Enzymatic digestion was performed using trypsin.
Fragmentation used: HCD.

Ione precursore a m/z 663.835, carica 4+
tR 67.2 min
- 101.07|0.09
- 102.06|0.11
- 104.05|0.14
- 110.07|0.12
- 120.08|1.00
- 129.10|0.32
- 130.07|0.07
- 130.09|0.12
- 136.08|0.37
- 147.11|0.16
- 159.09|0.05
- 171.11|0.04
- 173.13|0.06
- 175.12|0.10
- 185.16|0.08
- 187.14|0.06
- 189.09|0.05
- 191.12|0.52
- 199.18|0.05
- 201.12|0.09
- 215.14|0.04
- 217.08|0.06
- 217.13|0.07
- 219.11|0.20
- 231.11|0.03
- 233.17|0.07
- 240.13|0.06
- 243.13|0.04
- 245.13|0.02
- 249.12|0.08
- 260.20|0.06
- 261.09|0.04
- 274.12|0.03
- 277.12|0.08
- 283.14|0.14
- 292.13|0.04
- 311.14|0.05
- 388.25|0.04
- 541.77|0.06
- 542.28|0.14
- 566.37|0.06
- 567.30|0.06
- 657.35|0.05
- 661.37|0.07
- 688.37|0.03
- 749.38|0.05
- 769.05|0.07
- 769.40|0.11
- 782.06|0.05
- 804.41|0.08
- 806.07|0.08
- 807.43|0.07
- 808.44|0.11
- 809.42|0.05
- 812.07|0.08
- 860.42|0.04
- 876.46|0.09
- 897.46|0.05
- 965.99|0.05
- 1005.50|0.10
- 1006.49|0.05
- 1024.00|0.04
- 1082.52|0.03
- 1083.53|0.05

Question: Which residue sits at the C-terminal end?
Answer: Lysine, K.

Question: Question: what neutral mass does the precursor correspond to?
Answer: By the relation M = (m/z − 1.00728) × 4, M is 2651.311 Da.

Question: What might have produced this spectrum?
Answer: AFEFLNHSVTMLEKESC(cam)LQQIK (0.99)

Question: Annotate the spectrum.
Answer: 120.08 imm(F), 191.12 a_2, 129.10 y_1-H2O, 219.11 b_2, 147.11 y_1, 104.05 imm(M), 130.09 y_1-NH3, 110.07 imm(H), 102.06 imm(E), 1005.50 y_8, 101.07 imm(Q), 876.46 y_7, 201.12 internal-VT, 812.07 y_20+++, 277.12 internal-FE, 804.41 y_13++, 249.12 internal-FE-CO, 217.13 internal-ML-CO, 769.05 y_19+++, 173.13 internal-VT-CO, 260.20 y_2, 567.30 y_9++, 217.08 internal-ES, 965.99 y_16++, 189.09 internal-ES-CO, 897.46 y_15++, 388.25 y_3, 215.14 internal-LE-CO, 243.13 internal-LE, 688.37 y_11++, 274.12 internal-C(cam)L, 245.13 internal-ML

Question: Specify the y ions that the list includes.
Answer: y1, y2, y3, y7, y8, y9, y11, y13, y15, y16, y19 and y20.

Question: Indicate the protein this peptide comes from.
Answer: Coiled-coil domain-containing protein 159 (CCDC159, P0C7I6), residues 49 to 70.

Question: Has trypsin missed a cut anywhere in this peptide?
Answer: It contains 1, located after K14.

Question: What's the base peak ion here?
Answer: m/z 120.08, ion imm(F), the immonium ion of phenylalanine.